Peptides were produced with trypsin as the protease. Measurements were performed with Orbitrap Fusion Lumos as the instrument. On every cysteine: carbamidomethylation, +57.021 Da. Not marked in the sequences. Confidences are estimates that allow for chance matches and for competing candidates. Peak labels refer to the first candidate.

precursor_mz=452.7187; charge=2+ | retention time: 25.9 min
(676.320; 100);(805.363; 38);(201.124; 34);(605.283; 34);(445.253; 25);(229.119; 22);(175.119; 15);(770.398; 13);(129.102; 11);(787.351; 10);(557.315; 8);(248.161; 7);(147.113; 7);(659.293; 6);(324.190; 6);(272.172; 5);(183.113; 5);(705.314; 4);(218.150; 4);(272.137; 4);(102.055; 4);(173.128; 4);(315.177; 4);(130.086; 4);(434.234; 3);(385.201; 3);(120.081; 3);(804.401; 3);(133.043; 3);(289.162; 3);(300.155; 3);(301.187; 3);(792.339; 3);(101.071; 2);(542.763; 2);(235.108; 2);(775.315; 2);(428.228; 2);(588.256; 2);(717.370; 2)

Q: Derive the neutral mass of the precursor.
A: M = (m/z − 1.00728) × 2 = 903.423 Da.

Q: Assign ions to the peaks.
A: E immonium = 102.055 | C(cam) immonium = 133.043 | y1 = 175.119 | a2 = 201.124 | b2 = 229.119 | y2-NH3 = 272.137 | y2 = 289.162 | b3 = 300.155 | y4-NH3 = 428.228 | y4 = 445.253 | y5-NH3 = 588.256 | y5 = 605.283 | y6-NH3 = 659.293 | y6 = 676.320 | y7-H2O = 787.351 | y7 = 805.363

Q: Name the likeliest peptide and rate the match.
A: VEACGVNR (99%)

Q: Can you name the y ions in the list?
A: y1, y2, y4, y5, y6 and y7.